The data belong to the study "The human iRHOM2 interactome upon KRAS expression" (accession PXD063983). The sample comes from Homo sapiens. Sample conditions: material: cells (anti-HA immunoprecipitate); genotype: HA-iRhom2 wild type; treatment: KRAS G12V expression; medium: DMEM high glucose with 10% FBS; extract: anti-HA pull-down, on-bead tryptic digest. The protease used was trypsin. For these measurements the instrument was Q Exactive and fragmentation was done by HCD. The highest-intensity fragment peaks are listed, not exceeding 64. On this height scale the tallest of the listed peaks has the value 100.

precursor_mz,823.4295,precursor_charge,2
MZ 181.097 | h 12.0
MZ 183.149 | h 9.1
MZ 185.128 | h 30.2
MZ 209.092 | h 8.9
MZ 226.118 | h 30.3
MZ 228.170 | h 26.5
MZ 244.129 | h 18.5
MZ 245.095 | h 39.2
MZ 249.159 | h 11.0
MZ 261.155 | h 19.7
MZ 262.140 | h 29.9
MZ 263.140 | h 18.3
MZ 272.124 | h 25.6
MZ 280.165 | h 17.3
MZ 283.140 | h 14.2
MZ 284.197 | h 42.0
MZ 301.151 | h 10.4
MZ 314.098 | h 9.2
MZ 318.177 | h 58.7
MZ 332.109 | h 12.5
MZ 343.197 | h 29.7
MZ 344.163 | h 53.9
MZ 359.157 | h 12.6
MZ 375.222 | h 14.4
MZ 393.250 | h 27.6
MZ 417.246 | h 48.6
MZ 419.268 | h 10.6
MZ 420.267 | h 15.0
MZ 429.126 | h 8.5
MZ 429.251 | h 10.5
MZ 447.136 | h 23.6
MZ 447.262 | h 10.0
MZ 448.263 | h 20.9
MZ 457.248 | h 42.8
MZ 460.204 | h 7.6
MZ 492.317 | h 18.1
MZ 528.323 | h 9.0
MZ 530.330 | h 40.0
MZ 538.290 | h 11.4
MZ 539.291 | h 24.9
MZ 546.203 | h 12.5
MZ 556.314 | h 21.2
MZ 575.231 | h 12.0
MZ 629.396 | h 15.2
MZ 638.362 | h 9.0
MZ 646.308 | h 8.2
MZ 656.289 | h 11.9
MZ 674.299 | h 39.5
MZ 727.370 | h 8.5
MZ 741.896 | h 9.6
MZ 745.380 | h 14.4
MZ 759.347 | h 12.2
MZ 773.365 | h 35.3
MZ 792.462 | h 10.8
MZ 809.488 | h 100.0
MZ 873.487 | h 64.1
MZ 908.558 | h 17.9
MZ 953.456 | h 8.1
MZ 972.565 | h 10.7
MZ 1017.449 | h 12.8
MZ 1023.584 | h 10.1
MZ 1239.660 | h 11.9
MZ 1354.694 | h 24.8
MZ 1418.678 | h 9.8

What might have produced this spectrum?
VKDSEDVPM(ox)VLVGNK - very strong, 99%

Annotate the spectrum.
y8-CH4SO (809.488); y8 (873.487); y3 (318.177); int VPM(ox) (344.163); y4 (417.246); int PM(ox)VL (457.248); y5 (530.330); b6 (674.299); b7 (773.365); b3 (343.197); b2 (228.170); int DSED (447.136); int PM(ox)VLV (556.314); y2 (261.155); y2-NH3 (244.129); y9-CH4SO (908.558); y6 (629.396); b9 (1017.449); int DSE (332.109); y12-CH4SO (1239.660); b6-H2O (656.289); y3-NH3 (301.151); y10-CH4SO (1023.584); y13 (1418.678); int DSE-H2O (314.098); a6 (646.308); b9-CH4SO (953.456); int KDSE (460.204)

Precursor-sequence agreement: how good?
By calculation the m/z is 823.4269, which means an error of +3.1 ppm.

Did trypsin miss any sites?
1, after K2.

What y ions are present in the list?
y2, y3, y4, y5, y6, y8 and y13.

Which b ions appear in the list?
b2, b3, b6, b7 and b9.